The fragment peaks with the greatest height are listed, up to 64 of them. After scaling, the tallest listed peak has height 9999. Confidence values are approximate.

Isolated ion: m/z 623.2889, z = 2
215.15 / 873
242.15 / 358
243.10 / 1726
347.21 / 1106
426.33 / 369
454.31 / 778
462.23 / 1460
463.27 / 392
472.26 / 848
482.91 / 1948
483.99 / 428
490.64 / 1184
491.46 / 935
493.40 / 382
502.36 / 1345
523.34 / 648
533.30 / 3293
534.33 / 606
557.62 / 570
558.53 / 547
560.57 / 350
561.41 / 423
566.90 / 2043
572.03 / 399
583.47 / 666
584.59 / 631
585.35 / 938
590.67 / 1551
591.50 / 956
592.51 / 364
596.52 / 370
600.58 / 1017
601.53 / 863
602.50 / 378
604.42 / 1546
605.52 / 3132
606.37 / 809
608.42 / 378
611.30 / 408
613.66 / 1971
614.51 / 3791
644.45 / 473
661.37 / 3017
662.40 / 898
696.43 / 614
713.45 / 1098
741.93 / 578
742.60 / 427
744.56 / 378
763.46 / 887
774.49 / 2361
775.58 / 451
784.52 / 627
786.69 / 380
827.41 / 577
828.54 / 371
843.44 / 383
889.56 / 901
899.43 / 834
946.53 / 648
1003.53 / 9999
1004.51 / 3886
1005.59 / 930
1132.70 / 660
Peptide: IEGGDLQAN(+0.98)GDR 0.99
Mods: deamidation on N9
Elemental formula: C49H80N16O22
Monoisotopic mass: 1244.5633 Da
Error: -0.0 ppm
Explained intensity: 61%
Bond coverage: 9 of 11
Source protein: Phosphomannomutase (SAMN02745229_02790, A0A1M5ZWF3)
Protein positions: 409-420
Protein's organism: Butyrivibrio fibrisolvens
Observed mass: 1244.563 Da
Stretches of unproven order: G10-R12
Fragment assignments: a2 at 215.15, b2 at 243.10, y3 at 347.21, b5-H2O at 454.31, y4 at 462.23, y4 M+1 at 463.27, b5 at 472.26, y10 2+ at 502.36, y5 at 533.30, y5 M+1 at 534.33, y11 2+ at 566.90, b6 at 585.35, p-H2O 2+ at 614.51, y6 at 661.37, y6 M+1 at 662.40, b7-NH3 at 696.43, b7 at 713.45, y7 at 774.49, y7 M+1 at 775.58, b8 at 784.52, y8 at 889.56, b9 at 899.43, y9 at 946.53, y10 at 1003.53, y10 M+1 at 1004.51, y11 at 1132.70

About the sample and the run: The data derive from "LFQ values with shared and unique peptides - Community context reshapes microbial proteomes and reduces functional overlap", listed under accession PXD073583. Sample details: medium: YCFA medium. Digested with trypsin. Spectra were acquired by CID fragmentation. Expect fragment mass errors of up to 0.5 m/z.